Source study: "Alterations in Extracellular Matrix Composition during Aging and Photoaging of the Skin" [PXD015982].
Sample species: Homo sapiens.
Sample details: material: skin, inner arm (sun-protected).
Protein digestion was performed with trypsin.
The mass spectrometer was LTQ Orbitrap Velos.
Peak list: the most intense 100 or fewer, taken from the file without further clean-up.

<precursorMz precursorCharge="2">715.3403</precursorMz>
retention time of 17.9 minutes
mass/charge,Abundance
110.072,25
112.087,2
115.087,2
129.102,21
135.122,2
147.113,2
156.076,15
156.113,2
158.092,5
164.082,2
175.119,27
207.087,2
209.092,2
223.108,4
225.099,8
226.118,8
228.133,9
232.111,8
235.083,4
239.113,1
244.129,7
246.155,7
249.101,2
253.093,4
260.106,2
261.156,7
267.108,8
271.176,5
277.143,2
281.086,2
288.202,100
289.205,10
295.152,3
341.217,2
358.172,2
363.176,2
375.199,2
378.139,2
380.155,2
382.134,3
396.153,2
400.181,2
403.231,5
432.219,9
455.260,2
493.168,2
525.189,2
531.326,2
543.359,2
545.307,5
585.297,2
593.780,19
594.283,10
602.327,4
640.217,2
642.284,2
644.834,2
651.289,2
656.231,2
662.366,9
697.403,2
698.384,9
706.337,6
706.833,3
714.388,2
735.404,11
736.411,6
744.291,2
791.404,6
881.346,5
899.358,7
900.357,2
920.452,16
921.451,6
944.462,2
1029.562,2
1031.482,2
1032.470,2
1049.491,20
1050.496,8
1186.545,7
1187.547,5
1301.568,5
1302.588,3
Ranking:
1) KN(+0.98)HEEEMKDLR, 0.99
PTMs: deamidation on N2 | Mass error: -0.5 ppm | Matched intensity: 67% | Backbone bonds with an ion: 10 of 10 | Protein: Keratin, type I cytoskeletal 10 (KRT10, P13645) | Organism: Homo sapiens | Residues the ladder does not order: none
Labelled peaks:
175.119	y1
288.202	y2
403.231	y3
531.326	y4
662.366	y5
791.404	y6
920.452	y7
1049.491	y8
1186.545	y9
593.780	y9^2+
1301.568	y10
651.289	y10^2+
244.129	b2
899.358	b7
158.092	y1-NH3
271.176	y2-NH3
1031.482	y8-H2O
1032.470	y8-NH3
642.284	y10-H2O^2+
226.118	b2-H2O
363.176	b3-H2O
881.346	b7-H2O
706.337	parent-H2O^2+
225.099	int(N(+0.98)H-CO)
239.113	int(HE-CO)
253.093	int(N(+0.98)H)
267.108	int(HE)
378.139	int(HEE-H2O)
382.134	int(N(+0.98)HE)
396.153	int(HEE)
110.072	immonium H
112.087	immonium R-NH3
289.205	y2 M+1
594.283	y9^2+ M+1
706.833	parent-H2O^2+ M+1
900.357	b7 M+1
921.451	y7 M+1
1050.496	y8 M+1
1187.547	y9 M+1